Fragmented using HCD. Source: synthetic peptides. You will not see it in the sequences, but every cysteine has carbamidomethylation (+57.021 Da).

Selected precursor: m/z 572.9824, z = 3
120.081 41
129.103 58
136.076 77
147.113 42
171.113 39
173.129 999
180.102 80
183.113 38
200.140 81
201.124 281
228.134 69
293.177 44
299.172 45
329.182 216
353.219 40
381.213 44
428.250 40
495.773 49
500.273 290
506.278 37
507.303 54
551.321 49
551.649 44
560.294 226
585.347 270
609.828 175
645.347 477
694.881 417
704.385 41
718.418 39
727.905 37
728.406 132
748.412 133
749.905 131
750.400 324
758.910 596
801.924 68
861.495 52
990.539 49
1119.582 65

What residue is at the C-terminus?
Arginine, i.e. R.

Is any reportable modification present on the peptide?
No modifications to list.

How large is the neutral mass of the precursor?
Subtract 1.00728 from the m/z and multiply the result by 3: 1715.925 Da.

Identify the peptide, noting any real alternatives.
#1 SIQVAVEELYPNKAR (99%)

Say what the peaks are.
ion	m/z
immonium Y	136.076
int VA	171.113
a2	173.129
b2-H2O	183.113
int KA	200.140
b2	201.124
int QV	228.134
y5++	293.177
int QVA	299.172
b3	329.182
b4	428.250
y8++	495.773
y13+++	506.278
y9++	560.294
y5	585.347
y10++	609.828
y11++	645.347
y12++	694.881
y6	748.412
y13-H2O++	749.905
y13-NH3++	750.400
y13++	758.910
y7	861.495
y8	990.539
y9	1119.582